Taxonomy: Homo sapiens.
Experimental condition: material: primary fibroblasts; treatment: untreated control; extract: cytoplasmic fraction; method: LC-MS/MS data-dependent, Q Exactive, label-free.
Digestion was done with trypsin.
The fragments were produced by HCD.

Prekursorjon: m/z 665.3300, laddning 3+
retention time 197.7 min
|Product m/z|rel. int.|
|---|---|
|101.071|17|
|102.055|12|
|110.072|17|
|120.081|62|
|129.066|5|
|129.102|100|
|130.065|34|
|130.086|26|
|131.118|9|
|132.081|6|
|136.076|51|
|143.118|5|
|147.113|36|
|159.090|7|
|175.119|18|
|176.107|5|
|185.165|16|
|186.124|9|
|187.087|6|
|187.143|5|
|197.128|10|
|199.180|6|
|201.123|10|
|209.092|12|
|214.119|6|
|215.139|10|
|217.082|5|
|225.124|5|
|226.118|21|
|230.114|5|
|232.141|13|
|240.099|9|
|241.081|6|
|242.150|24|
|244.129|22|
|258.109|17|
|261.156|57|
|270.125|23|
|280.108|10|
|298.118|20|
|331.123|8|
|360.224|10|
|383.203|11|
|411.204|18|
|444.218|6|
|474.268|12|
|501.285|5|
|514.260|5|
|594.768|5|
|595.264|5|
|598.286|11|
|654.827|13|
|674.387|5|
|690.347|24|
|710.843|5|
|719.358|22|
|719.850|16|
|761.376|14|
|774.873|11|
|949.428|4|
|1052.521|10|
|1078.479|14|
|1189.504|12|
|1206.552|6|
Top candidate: QWLQEIDRYASENVNK picked at isotope +1
Confidence: 85%
Molecular formula: C87H133N25O29
Theoretical neutral mass: 1991.9701 Da
Explained intensity: 52%
Bonds covered: 9 of 15
Order not fixed by the main ion series: Q1-Q4, D7-Y9, S11-E12
Ion assignments:
101.071,a1
102.055,Imm-E
129.102,y1-H2O
130.086,y1-NH3
136.076,Imm-Y
147.113,y1
159.090,Imm-W
244.129,y2-NH3
261.156,y2
298.118,b2-NH3
331.123,int. SEN
360.224,y3
411.204,b3-NH3
474.268,y4
514.260,int. EIDR
598.286,y10++
654.827,y11++
690.347,y6
710.843,y12-NH3++
719.358,y12++
761.376,y7
774.873,y13-NH3++
1052.521,b8-NH3